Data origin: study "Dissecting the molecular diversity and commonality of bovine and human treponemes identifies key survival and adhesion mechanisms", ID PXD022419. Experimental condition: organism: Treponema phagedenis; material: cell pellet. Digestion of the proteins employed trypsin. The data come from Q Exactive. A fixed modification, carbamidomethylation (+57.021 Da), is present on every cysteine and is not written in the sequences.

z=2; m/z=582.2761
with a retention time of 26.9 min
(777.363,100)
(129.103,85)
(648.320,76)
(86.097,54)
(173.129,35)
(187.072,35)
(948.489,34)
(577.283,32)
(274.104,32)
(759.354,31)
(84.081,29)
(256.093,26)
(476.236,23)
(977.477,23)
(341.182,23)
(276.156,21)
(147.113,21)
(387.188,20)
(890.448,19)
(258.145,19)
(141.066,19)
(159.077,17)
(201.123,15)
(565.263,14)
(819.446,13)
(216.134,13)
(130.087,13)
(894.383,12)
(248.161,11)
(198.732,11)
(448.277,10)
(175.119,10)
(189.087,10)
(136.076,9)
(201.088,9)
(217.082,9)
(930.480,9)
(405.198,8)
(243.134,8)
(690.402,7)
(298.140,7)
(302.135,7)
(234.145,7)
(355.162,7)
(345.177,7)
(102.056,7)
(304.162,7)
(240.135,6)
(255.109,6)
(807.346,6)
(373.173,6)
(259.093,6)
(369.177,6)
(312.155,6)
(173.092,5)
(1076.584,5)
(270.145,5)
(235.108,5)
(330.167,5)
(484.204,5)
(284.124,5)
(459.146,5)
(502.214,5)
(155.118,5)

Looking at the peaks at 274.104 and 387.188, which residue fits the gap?
Observed 113.084, residue mass 113.084, matched to leucine or isoleucine (L/I).

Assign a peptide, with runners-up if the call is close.
#1 ADSLEATAEEK 0.99

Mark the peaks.
84.081 is imm. K-NH3, 86.097 is imm. L/I, 102.056 is imm. E, 129.103 is y1-H2O, 130.087 is y1-NH3, 147.113 is y1, 159.077 is a2, 173.092 is int AT, 173.129 is int SL-CO, 187.072 is b2, 201.088 is int EA, 201.123 is int SL, 243.134 is int LE, 256.093 is b3-H2O, 258.145 is y2-H2O, 259.093 is int EE, 274.104 is b3, 276.156 is y2, 284.124 is int EAT-H2O, 302.135 is int EAT, 312.155 is int SLE-H2O, 330.167 is int SLE, 369.177 is b4-H2O, 373.173 is int EATA, 387.188 is b4, 405.198 is y3, 476.236 is y4, 577.283 is y5, 648.320 is y6, 759.354 is b8, 777.363 is y7, 890.448 is y8, 977.477 is y9